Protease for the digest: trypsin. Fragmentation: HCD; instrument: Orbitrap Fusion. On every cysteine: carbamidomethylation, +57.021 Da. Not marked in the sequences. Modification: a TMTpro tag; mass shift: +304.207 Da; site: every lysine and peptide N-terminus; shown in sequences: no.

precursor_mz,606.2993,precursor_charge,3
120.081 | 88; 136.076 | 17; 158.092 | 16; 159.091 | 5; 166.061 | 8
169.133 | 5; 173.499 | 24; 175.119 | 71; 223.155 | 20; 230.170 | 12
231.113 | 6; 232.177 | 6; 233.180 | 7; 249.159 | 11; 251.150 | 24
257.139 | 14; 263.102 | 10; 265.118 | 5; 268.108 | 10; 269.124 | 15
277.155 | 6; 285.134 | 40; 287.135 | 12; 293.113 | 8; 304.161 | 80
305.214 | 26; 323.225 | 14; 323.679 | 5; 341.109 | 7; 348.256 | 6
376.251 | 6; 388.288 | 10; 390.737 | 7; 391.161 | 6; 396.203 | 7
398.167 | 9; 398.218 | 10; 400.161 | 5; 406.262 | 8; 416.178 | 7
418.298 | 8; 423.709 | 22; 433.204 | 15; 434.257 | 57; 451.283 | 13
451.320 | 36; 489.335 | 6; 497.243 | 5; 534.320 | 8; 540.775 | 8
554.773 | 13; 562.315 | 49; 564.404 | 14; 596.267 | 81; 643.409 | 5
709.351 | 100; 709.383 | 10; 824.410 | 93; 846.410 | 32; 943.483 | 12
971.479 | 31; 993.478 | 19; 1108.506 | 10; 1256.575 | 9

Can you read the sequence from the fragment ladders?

With m/z 606.2993 and charge 3+, the precursor has a neutral mass of 1815.876 Da.

y ladder from the C-terminus, baseline water + proton = 19.018:
y1 175.119: +156.101 = R
y2 304.161: +129.042 = E
y3 433.204: +129.043 = E
y4 596.267: +163.063 = Y
y5 709.351: +113.084 = L/I
y6 846.410: +137.059 = H
y7 993.478: +147.068 = F
y8 1108.506: +115.028 = D
Gap between the last y ion and the whole peptide (MH+): 708.38 = residues left unassigned

The b series is read from the N-terminus and starts from a proton (1.007):
b1 434.257: +433.250 = E with the terminal +304.21
b2 562.315: +128.058 = Q
b3 709.383: +147.068 = F
b4 824.410: +115.027 = D
b5 971.479: +147.069 = F

The matched sequence, EQFDFHLYEER, has a theoretical mass of 1815.875 Da. The mass differences alone cannot distinguish L from I.

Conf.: near certain, 99%
Fragment matches: 120.081 imm. F | 136.076 imm. Y | 158.092 y1-NH3 | 175.119 y1 | 223.155 HL-CO internal | 249.159 LY-CO internal | 251.150 HL internal | 257.139 FH-CO internal | 263.102 FD internal | 265.118 YE-CO internal | 277.155 LY internal | 285.134 FH internal | 287.135 y2-NH3 | 293.113 YE internal | 304.161 y2 | 305.214 cleaved tag | 391.161 QFD internal | 398.218 FHL internal | 400.161 DFH internal | 406.262 a1 | 416.178 y3-NH3 | 423.709 y6++ | 433.204 y3 | 434.257 b1 | 497.243 y7++ | 534.320 a2 | 554.773 b6++ | 562.315 b2 | 596.267 y4 | 709.351 y5 | 709.383 b3 | 824.410 b4 | 846.410 y6 | 943.483 a5 | 971.479 b5 | 993.478 y7 | 1108.506 y8